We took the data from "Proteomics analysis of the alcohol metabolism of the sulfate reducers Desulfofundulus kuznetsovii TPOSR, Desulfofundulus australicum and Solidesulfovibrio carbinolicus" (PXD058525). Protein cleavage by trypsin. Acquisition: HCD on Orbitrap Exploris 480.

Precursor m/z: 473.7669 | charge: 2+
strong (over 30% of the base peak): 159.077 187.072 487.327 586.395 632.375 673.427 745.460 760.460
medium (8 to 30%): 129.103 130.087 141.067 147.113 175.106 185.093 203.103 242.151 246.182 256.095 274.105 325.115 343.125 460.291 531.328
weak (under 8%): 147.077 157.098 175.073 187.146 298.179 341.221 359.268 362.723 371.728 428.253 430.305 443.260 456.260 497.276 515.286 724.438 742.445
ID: DASSVGALVK (very strong)
Precursor mass error: +6.5 ppm
Share of listed intensity explained: 69%
Bonds covered: 8 of 9
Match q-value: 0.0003
Protein: PBS lyase (C3Y92_05185, A0A4P6HI03)
Residues: 185-194
Precursor neutral mass: 945.519 Da
Order taken from the database: D1-A2
What each peak is: {"147.113": "y1+", "246.182": "y2+", "359.268": "y3+", "430.305": "y4+", "487.327": "y5+", "586.395": "y6+", "673.427": "y7+", "760.460": "y8+", "187.072": "b2+", "274.105": "b3+", "129.103": "y1-H2O+", "130.087": "y1-NH3+", "742.445": "y8-H2O+", "371.728": "y8-H2O++", "256.095": "b3-H2O+", "343.125": "b4-H2O+", "159.077": "a2+", "147.077": "int. SS-CO", "157.098": "int. VG", "175.073": "int. SS", "242.151": "int. GAL", "341.221": "int. VGAL"}